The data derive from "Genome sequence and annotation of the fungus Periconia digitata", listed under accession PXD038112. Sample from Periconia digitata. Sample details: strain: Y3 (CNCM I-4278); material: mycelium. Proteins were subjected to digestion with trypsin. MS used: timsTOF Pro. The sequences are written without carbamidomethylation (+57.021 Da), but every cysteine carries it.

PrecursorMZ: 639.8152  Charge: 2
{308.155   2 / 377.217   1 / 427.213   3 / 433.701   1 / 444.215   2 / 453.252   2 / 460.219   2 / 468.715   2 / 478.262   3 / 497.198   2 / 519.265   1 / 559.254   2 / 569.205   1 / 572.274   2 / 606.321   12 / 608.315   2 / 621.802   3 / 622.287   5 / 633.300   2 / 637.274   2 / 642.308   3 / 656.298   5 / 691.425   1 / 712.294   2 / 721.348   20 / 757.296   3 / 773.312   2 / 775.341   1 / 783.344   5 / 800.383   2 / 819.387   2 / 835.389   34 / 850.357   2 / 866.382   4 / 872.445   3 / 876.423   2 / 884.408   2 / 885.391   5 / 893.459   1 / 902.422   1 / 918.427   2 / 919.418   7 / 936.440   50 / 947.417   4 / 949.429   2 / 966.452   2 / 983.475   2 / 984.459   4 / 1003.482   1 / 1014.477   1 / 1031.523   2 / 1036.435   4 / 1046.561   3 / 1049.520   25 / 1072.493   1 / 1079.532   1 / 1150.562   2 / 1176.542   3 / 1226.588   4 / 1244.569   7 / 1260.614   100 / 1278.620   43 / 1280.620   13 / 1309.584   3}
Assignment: QTITNDGATVMK
Assignment confidence: 99%
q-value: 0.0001
Source protein: T-complex protein 1 subunit eta (PDIGIT_LOCUS12057, A0A9W4UQ31)
Residues: 60-71
Taxon: Periconia digitata
Measured neutral mass: 1277.616 Da
Stretches of unproven order: G7-A8, V10-K12
Peak labels:
m/z 936.44: y9
m/z 1278.62: precursor
m/z 835.39: y8
m/z 1049.52: y10
m/z 721.35: y7
m/z 606.32: y6
m/z 919.42: y9-NH3
m/z 885.39: b9-NH3
m/z 984.46: b10-NH3
m/z 478.26: y4
m/z 427.21: b4-NH3
m/z 918.43: y9-H2O
m/z 1150.56: y11
m/z 884.41: b9-H2O
m/z 468.72: y9²⁺
m/z 983.48: b10-H2O
m/z 902.42: b9
m/z 377.22: y3